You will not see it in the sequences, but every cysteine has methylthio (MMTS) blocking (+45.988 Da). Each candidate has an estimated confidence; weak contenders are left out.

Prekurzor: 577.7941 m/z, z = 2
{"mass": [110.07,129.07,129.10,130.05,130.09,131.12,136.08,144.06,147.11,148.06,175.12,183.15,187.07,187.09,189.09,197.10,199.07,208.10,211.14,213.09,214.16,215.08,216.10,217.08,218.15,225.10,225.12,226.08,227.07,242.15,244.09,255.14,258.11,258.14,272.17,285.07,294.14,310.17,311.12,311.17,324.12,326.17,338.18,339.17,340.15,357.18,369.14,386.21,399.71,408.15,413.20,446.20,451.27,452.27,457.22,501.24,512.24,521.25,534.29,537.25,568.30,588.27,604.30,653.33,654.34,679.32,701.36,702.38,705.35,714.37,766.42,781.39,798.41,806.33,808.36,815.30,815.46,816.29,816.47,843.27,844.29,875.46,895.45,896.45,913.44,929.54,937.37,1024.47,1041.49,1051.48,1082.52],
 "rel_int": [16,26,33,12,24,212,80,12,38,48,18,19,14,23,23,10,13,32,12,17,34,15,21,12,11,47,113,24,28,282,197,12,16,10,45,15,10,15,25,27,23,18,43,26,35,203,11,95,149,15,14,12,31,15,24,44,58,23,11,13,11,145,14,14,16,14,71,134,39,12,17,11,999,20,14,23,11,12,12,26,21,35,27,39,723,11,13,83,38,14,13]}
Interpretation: IQDPLSDNPR
Certainty: confident, 99%
Lower-ranked matches: none found
Mods: none
Precursor error: +0.8 ppm
Intensity explained: 69%
Cleavages seen: 9 of 9
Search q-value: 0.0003
Protein: Serum paraoxonase/lactonase 3 (Pon3, Q68FP2)
Position in protein: 306-315
Species: Rattus norvegicus
Neutral mass: 1153.574 Da
Stretches of unproven order: none
Marked peaks: 175.12 [y1], 183.15 [internal PL-CO], 211.14 [internal PL], 213.09 [internal DP], 214.16 [a2], 216.10 [internal QD-CO], 225.12 [b2-NH3], 242.15 [b2], 244.09 [internal QD], 255.14 [y2-NH3], 272.17 [y2], 326.17 [internal DPL], 339.17 [b3-H2O], 340.15 [b3-NH3], 357.18 [b3], 386.21 [y3], 399.71 [y7^2], 413.20 [internal DPLS], 457.22 [y8^2], 501.24 [y4], 512.24 [y9-H2O^2], 521.25 [y9^2], 588.27 [y5], 701.36 [y6], 781.39 [y7-NH3], 798.41 [y7], 913.44 [y8], 1024.47 [y9-NH3], 1041.49 [y9]

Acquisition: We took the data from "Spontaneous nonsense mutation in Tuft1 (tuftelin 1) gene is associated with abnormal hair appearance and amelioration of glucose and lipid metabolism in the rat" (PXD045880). The biological source of the sample is Rattus norvegicus. Sample conditions: strain: BXH6 recombinant inbred; material: liver; genotype: Tuft1 nonsense mutant. The proteins underwent trypsin digestion. Instrument: Orbitrap Exploris 480; fragmentation: HCD.